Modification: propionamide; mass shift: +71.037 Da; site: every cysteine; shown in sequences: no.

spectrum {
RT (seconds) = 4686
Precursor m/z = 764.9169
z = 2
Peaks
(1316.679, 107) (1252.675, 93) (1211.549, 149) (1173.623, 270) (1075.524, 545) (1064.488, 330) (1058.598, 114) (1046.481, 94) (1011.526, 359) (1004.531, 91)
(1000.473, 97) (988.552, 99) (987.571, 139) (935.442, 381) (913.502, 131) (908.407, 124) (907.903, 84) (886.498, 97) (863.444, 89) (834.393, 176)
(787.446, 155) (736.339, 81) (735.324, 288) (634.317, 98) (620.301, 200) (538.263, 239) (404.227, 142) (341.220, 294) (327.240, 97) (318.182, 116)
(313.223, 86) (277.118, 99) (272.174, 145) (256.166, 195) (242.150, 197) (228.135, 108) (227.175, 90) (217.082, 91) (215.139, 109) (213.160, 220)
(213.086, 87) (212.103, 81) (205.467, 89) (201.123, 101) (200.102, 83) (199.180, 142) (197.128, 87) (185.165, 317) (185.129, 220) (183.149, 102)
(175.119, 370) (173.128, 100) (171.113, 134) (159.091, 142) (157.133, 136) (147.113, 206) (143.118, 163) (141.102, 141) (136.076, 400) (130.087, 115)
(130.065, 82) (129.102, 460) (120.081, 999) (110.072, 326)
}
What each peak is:
ion	m/z
y1+	147.113
y7+	863.444
y9+	1075.524
y9++	538.263
b2+	213.160
b4+	341.220
y1-H2O+	129.102
y1-NH3+	130.087
y2-NH3+	201.123
y9-CH4SO+	1011.526
y12-CH4SO+	1252.675
a2+	185.165
a4+	313.223
internal IAG	242.150
imm. H	110.072
imm. F	120.081
Top hit: VIAGLPDLTFM[+15.9949]HAK
Confidence: very likely, 90%
Precursor mass error: +4.8 ppm | Explained intensity: 40% | Cleavages seen: 5 of 13

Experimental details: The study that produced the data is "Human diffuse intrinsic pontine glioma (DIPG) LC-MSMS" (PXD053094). The material is from Homo sapiens. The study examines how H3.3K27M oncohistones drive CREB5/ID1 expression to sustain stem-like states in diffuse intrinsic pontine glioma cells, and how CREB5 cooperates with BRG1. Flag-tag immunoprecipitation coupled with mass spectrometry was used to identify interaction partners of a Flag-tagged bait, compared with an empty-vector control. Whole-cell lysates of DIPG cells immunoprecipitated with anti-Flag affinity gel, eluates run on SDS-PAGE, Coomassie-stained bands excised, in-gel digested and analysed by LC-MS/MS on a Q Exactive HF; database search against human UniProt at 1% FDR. Conditions of this sample: material: anti-Flag immunoprecipitate from whole-cell lysate; extract: Flag affinity pull-down, SDS-PAGE gel bands. Digest: trypsin. Run on Q Exactive HF, fragmented with HCD.